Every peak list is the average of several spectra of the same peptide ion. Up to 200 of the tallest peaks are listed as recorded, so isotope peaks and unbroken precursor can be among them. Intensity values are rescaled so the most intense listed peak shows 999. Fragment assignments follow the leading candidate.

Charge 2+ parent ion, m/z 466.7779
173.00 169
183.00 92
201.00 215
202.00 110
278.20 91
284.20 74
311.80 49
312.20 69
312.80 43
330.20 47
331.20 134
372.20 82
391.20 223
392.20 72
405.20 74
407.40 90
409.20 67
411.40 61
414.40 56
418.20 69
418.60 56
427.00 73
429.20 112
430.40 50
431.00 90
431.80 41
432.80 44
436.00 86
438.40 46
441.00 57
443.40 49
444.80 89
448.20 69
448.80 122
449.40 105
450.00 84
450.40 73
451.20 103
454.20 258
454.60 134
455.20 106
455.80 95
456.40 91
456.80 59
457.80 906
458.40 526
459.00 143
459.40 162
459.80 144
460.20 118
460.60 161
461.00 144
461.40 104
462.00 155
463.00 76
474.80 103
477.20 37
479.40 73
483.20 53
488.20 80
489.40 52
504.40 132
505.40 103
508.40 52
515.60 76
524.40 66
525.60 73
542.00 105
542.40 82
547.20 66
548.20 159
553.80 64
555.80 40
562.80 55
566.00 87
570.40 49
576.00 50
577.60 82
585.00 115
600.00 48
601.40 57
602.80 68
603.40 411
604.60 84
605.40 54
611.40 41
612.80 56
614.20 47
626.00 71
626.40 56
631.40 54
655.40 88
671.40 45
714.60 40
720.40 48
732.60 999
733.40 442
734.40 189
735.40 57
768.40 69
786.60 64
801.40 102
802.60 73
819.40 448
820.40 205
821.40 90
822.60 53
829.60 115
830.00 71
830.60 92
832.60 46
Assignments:
m/z 173.00: a2
m/z 183.00: b2-H2O
m/z 201.00: b2
m/z 278.20: y2
m/z 312.20: b3-H2O
m/z 330.20: b3
m/z 391.20: y3
m/z 392.20: y3 M+1
m/z 429.20: b4
m/z 457.80: precursor-H2O++
m/z 504.40: y4
m/z 542.40: b5
m/z 603.40: y5
m/z 604.60: y5 M+1
m/z 655.40: b6
m/z 732.60: y6
m/z 733.40: y6 M+1
m/z 768.40: b7-H2O
m/z 819.40: y7
m/z 820.40: y7 M+1
Leading candidate: ISEVLLMK
Est. probability: 99%
Modified residues: none | Formula: C42H77N9O12S | Calculated monoisotopic mass: 931.5412 Da | Backbone bonds with an ion: 6 of 7 | Order taken from the database: M7-K8

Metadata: Source species: Danio rerio. These are CID spectra. Fragment m/z values are accurate only to about 0.5.